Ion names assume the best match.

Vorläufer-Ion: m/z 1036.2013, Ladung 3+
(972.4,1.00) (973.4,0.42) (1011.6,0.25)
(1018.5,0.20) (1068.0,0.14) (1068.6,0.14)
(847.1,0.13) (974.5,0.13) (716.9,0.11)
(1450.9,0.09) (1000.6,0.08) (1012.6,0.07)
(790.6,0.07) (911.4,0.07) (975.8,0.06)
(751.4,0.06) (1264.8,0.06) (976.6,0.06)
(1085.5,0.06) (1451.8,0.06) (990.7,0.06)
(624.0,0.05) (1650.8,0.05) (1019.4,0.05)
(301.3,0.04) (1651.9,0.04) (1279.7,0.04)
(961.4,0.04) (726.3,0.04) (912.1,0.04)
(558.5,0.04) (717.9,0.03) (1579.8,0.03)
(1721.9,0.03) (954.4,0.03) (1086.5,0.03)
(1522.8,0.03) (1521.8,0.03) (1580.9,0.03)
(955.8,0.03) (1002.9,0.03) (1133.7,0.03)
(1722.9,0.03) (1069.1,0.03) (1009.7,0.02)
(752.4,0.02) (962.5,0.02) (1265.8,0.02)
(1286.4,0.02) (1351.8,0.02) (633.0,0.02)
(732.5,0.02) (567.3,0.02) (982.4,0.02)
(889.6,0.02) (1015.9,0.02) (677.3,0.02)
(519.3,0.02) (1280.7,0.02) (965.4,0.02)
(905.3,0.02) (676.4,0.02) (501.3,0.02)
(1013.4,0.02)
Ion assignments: 519.3 [y5], 677.3 [y7], 972.4 [y10], 1085.5 [y11], 301.3 [b1], 751.4 [b6], 1133.7 [b10], 1264.8 [b11], 1351.8 [b12], 1450.9 [b13], 1579.8 [b14], 790.6 [b14^2], 847.1 [b15^2], 1011.6 [b18^2], 1068.0 [b19^2], 716.9 [b13-H2O^2], 752.4 [b6 isotope], 973.4 [y10 isotope], 1086.5 [y11 isotope], 1265.8 [b11 isotope], 1451.8 [b13 isotope], 1580.9 [b14 isotope]
Plausible peptides:
1) (tmt)-APPAANPLATMSVELEEALPPTSADGTAR | 90%
PTMs: a TMT 6/10/11-plex tag on the N-terminus; Calculated mass: 3105.5855 Da; Matched intensity: 60%; Source protein: H1.10 linker histone (H1f10, A0A991ENW0); Residues: 42-70; Organism: Mus musculus

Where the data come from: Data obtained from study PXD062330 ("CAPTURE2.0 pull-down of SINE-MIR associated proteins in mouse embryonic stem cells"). The sample material stems from Mus musculus. Experimental condition: strain: embryonic stem cells; material: cells; extract: CAPTURE2.0 biotin pull-down (biotinylated dCas9 with MIR-targeting sgRNAs). The enzyme used for digestion was trypsin. Measured on Orbitrap Eclipse (CID). MS2 resolution: low (0.5 m/z tolerance).